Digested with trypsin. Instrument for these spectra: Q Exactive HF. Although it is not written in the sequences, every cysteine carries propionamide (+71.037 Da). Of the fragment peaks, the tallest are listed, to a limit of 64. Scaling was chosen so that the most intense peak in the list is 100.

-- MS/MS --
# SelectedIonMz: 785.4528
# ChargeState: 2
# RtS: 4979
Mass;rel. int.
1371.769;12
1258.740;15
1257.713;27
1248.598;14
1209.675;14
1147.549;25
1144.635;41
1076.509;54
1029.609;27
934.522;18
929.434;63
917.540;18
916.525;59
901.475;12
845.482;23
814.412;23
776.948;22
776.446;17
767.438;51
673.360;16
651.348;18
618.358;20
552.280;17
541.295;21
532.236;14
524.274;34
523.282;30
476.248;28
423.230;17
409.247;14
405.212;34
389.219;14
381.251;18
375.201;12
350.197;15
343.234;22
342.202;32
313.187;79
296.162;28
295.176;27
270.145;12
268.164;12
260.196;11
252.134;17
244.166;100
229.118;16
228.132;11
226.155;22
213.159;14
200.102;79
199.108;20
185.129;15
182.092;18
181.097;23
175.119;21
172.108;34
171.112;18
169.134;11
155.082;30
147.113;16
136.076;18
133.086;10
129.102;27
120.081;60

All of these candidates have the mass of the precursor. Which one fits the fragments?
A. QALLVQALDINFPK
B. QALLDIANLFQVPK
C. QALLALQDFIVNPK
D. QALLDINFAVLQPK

It is B, QALLDIANLFQVPK.

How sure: 99%
Peak assignments:
120.081	immonium F
129.102	y1-H2O
147.113	y1
172.108	a2
182.092	b2-H2O
185.129	internal-AL
200.102	b2
226.155	y2-H2O
228.132	internal-NL
229.118	internal-LD
244.166	y2
295.176	b3-H2O
296.162	b3-NH3
313.187	b3
342.202	internal-LLD
343.234	y3
375.201	internal-NLF
389.219	internal-LFQ
409.247	b4-NH3
523.282	b5-H2O
524.274	b5-NH3
541.295	b5
618.358	y5
776.446	precursor-H2O^2+
776.948	precursor-NH3^2+
845.482	y7
916.525	y8
1029.609	y9
1144.635	y10
1209.675	b11-H2O
1257.713	y11